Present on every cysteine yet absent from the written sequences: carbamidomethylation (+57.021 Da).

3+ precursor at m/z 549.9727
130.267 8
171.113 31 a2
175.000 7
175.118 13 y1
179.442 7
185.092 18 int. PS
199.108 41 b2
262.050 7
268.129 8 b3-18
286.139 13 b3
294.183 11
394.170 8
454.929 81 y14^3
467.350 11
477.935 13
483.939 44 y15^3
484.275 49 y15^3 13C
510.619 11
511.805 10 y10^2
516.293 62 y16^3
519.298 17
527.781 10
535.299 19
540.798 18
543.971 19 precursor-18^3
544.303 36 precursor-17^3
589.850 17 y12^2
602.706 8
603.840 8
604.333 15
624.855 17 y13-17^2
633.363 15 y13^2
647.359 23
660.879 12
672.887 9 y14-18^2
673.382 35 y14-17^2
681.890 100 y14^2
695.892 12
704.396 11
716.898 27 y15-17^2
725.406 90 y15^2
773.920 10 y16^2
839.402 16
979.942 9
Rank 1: TPSPSGVAAGRPRPAAR
Certainty: 90%
Other candidates: nothing close
PTMs: none
Molecular formula: C69H118N26O21
Monoisotopic mass: 1646.8965 Da
Precursor mass error: -0.1 ppm
Protein's organism: Mus musculus
Precursor neutral mass: 1646.896 Da
Order taken from the database: G6-V7, A8-A16

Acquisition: organism=Mus musculus. The protease used was trypsin. Spectra were acquired by HCD fragmentation; the instrument was Q Exactive.